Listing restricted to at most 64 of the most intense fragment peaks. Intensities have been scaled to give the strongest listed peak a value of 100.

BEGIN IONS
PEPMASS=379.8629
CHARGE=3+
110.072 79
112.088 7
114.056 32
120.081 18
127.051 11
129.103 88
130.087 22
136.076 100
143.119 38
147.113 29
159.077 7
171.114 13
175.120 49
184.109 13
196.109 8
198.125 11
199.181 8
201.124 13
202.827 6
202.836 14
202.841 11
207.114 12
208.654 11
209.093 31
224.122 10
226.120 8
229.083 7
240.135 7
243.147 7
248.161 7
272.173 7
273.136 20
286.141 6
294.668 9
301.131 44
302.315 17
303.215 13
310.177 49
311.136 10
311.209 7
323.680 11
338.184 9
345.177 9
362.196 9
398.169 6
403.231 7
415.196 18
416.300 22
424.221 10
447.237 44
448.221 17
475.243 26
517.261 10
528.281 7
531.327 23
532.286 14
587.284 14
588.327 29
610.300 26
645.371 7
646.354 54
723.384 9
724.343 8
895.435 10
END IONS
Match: NKGDLYHYK
Est. probability: 99%
Mods: none | Precursor error: +4.7 ppm | Protein match: Complement component 5 (C5, A0A0F6QMJ3) | Residues the ladder does not order: N1-K2, G3-D4
Matched peaks:
y1 147.113
y2 310.177
y3 447.237
y3++ 224.122
y4 610.300
y5 723.384
y5++ 362.196
y7 895.435
y7++ 448.221
b2 243.147
b4 415.196
b5 528.281
y1-H2O 129.103
y1-NH3 130.087
b2-NH3 226.120
b4-NH3 398.169
a3 272.173
int GDL 286.141
Imm-H 110.072
Imm-Y 136.076

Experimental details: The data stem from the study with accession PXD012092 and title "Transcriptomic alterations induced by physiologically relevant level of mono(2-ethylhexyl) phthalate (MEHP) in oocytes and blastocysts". The material is from Bos taurus. Experimental condition: material: in vitro matured oocytes (pool of 200). The protein sample was treated with trypsin for digestion. Instrument: Q Exactive.